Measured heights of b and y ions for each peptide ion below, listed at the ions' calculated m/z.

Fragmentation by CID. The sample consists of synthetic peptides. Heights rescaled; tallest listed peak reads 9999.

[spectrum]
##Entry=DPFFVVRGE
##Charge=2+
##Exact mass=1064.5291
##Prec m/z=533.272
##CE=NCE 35
(205.082,400) "y2"
(213.087,500) "b2"
(360.155,3899) "b3"
(361.183,3000) "y3"
(427.232,2800) "y7(2+)"
(431.235,1999) "b7(2+)"
(460.251,5497) "y4"
(475.758,1300) "y8(2+)"
(507.224,4499) "b4"
(559.320,9999) "y5"
(606.292,3601) "b5"
(705.361,2199) "b6"
(706.388,7597) "y6"
(853.457,1700) "y7"
(861.462,1700) "b7"
(918.483,400) "b8"

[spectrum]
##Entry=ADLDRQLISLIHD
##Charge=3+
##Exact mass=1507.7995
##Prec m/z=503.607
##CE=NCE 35
(187.071,400) "b2"
(271.104,400) "y2"
(286.145,100) "b5(2+)"
(292.656,400) "y5(2+)"
(300.155,200) "b3"
(349.198,1300) "y6(2+)"
(350.175,400) "b6(2+)"
(384.188,2199) "y3"
(405.740,300) "y7(2+)"
(406.717,3601) "b7(2+)"
(415.182,400) "b4"
(463.259,9999) "b8(2+)"
(469.769,1000) "y8(2+)"
(497.272,500) "y4"
(547.819,300) "y9(2+)"
(563.317,500) "b10(2+)"
(571.283,200) "b5"
(584.304,9799) "y5"
(605.333,1300) "y10(2+)"
(619.859,200) "b11(2+)"
(661.875,5497) "y11(2+)"
(688.388,600) "b12(2+)"
(697.388,3000) "y6"
(699.342,1000) "b6"
(719.388,700) "y12(2+)"
(810.472,200) "y7"
(812.426,2199) "b7"
(925.510,300) "b8"

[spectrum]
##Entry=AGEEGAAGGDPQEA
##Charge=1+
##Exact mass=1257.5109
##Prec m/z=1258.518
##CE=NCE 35
(444.173,1500) "b5"
(515.210,500) "b6"
(586.247,1300) "b7"
(673.279,1200) "y7"
(700.290,500) "b9"
(744.316,2099) "y8"
(815.317,9999) "b10"
(872.374,1500) "y10"
(1040.428,600) "b12"
(1130.460,300) "y12"
(1169.471,7597) "b13"
(1187.481,800) "y13"